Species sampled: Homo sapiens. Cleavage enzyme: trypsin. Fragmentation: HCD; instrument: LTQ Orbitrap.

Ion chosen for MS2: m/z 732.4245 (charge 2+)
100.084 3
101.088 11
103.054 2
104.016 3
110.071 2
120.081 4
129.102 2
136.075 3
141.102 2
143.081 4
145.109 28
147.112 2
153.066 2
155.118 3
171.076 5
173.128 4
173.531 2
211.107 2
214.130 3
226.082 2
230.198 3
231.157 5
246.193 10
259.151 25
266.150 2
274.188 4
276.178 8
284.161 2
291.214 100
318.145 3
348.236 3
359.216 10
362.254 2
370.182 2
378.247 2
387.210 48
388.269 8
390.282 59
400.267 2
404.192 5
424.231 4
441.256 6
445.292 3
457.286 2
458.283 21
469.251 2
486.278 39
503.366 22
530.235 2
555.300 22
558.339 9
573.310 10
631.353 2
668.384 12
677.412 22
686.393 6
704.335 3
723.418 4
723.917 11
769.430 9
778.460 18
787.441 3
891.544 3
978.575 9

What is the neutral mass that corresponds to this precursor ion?
By the relation M = (m/z − 1.00728) × 2, M is 1462.834 Da.

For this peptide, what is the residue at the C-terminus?
Lysine, K.

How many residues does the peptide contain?
Length: 10 residues.

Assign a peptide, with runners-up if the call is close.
{"(itraq4)-NQVSLTC(pam)LVK(itraq4)": "90%"}

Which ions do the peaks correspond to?
mz,ion
291.21,y1
390.28,y2
387.21,b2
486.28,b3
145.11,intact tag
259.15,b1
677.41,y4
503.37,y3
555.30,b4-H2O
458.28,a3
778.46,y5
668.38,b5-H2O
723.92,prec-NH3++
359.22,a2
573.31,b4
978.58,y7
769.43,b6-H2O
686.39,b5
231.16,a1
723.42,prec-H2O++
274.19,y1-NH3
891.54,y6
787.44,b6
370.18,b2-NH3
469.25,b3-NH3

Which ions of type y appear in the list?
y1, y2, y3, y4, y5, y6 and y7.